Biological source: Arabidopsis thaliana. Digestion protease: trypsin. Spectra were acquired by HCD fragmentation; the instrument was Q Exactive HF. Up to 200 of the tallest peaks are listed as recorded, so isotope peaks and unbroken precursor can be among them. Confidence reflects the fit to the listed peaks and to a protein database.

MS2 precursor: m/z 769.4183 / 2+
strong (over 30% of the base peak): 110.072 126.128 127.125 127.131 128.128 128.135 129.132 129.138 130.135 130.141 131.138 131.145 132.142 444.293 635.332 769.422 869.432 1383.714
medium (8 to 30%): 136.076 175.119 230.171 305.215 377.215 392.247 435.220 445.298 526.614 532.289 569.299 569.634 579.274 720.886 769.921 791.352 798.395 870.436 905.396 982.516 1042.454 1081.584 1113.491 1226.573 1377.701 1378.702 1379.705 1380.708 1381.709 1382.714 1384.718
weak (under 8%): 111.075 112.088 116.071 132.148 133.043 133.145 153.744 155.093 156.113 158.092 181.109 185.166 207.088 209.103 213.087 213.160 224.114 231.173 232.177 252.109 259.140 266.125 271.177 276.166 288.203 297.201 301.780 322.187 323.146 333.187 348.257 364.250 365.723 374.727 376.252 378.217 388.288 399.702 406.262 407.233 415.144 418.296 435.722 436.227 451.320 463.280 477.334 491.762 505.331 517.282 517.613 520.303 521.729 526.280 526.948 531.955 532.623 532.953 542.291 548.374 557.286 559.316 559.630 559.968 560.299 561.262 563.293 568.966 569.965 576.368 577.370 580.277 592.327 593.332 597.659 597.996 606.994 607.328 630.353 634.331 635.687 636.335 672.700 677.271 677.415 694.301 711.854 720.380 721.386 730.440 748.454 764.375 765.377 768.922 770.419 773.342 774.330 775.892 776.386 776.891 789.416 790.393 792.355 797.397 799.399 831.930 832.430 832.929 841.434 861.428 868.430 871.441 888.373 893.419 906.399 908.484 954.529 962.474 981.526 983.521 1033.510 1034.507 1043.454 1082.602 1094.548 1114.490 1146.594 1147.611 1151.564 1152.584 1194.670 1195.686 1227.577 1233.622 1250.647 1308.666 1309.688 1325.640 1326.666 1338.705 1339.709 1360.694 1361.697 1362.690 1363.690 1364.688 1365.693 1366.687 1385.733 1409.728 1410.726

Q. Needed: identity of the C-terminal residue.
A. Arginine, R.

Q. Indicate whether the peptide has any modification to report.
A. Yes, record a TMTpro tag on the N-terminus and carbamidomethylation on C6.

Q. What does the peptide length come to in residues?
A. Number of residues: 12.

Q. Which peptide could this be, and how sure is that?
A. (tmtpro)-SLATAC(cam)ADGVIR
Confidence in the match: 99%
Lower-ranked matches: nothing close

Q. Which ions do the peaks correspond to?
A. y1 at 175.119, y2 at 288.203, y4 at 444.293, y5 at 559.316, y6 at 630.353, y7 at 790.393, y8 at 861.428, y9 at 962.474, y10 at 1033.510, y11 at 1146.594, b1 at 392.247, b2 at 505.331, b3 at 576.368, b4 at 677.415, b5 at 748.454, b6 at 908.484, b8 at 1094.548, b9 at 1151.564, b10 at 1250.647, y1-NH3 at 158.092, y2-NH3 at 271.177, y5-NH3 at 542.291, b5-H2O at 730.440, a1 at 364.250, a2 at 477.334, a3 at 548.374, precursor++ at 769.422, R-NH3 immonium at 112.088, C(cam) immonium at 133.043, whole tag at 305.215, reporter at 126.128, reporter at 127.125, reporter at 127.131, reporter at 128.128, reporter at 128.135, reporter at 129.132, reporter at 129.138, reporter at 130.135, reporter at 130.141, reporter at 131.138, reporter at 131.145, reporter at 132.142, reporter at 132.148, reporter at 133.145, y4 iso1 at 445.298, b3 iso1 at 577.370, precursor++ iso1 at 769.921, precursor++ iso2 at 770.419, y10 iso1 at 1034.507

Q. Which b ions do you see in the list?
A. b1, b2, b3, b4, b5, b6, b8, b9 and b10.

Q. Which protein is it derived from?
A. (thale cress) hypothetical protein (AT9943_LOCUS14412, A0A7G2EYW1), residues 100 to 111; it is shared, with other genes numbering 3.